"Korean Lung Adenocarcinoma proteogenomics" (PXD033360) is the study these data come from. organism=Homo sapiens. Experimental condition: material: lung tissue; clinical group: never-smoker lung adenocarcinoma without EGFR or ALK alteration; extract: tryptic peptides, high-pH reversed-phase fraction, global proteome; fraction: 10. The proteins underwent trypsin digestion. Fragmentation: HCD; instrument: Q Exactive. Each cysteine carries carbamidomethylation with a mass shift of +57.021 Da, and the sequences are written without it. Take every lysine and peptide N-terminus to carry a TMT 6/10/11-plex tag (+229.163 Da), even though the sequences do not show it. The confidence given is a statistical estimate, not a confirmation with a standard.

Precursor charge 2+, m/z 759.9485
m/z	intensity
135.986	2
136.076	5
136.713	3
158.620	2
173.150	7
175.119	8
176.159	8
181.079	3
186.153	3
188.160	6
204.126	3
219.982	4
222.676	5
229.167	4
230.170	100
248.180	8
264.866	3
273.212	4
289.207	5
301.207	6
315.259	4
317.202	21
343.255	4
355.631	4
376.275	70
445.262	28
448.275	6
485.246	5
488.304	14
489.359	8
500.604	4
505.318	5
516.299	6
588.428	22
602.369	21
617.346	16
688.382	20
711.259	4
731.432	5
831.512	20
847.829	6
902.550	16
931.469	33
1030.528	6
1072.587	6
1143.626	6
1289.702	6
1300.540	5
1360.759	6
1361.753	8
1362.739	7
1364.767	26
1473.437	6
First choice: SQATAAGDVIK (firm)
PTMs: only the fixed ones; Formula: C60[13C]8H117N15[15N]2O21; Calculated monoisotopic mass: 1517.8819 Da; Intensity explained: 64%; Bond coverage: 8 of 10; Protein's organism: Homo sapiens; Measured neutral mass: 1517.882 Da; Peptide ends: one end was not made by the enzyme; Order taken from the database: A6-D8
Peaks accounted for: cleaved tag (230.170) | a1 (289.207) | b1 (317.202) | y1 (376.275) | b2 (445.262) | a3 (488.304) | y2 (489.359) | b3 (516.299) | y3 (588.428) | b4 (617.346) | b5 (688.382) | y6 (831.512) | y7 (902.550) | b8 (931.469) | b9 (1030.528) | b10 (1143.626)